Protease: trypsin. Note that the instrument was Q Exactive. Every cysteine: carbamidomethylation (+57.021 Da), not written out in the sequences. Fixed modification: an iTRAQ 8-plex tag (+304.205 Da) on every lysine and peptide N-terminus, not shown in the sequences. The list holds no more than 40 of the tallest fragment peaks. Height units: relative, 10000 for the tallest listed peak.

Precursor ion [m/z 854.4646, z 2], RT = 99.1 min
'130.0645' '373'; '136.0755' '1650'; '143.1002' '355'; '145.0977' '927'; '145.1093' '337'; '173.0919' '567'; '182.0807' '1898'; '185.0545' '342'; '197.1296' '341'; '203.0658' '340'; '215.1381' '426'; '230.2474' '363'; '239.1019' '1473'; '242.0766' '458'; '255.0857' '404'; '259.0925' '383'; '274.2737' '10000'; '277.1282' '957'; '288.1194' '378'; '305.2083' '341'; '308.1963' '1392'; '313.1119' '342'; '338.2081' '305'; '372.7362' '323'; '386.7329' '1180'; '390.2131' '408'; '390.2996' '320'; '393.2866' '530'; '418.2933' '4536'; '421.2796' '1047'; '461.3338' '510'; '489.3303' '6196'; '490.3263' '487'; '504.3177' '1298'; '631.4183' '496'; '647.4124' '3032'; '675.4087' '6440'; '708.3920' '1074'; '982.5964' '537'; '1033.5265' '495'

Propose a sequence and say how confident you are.
LAWPPLLTADSGY (near certain)

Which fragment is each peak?
136.0755: imm Y, 145.0977: int TA-CO, 173.0919: int TA, 182.0807: y1, 185.0545: int DS-H2O, 203.0658: int DS, 215.1381: int LT, 239.1019: y2, 288.1194: int TAD, 305.2083: whole tag, 308.1963: int PPL, 390.2996: a1, 418.2933: b1, 421.2796: int PPLL, 461.3338: a2, 489.3303: b2, 647.4124: a3, 675.4087: b3, 982.5964: b6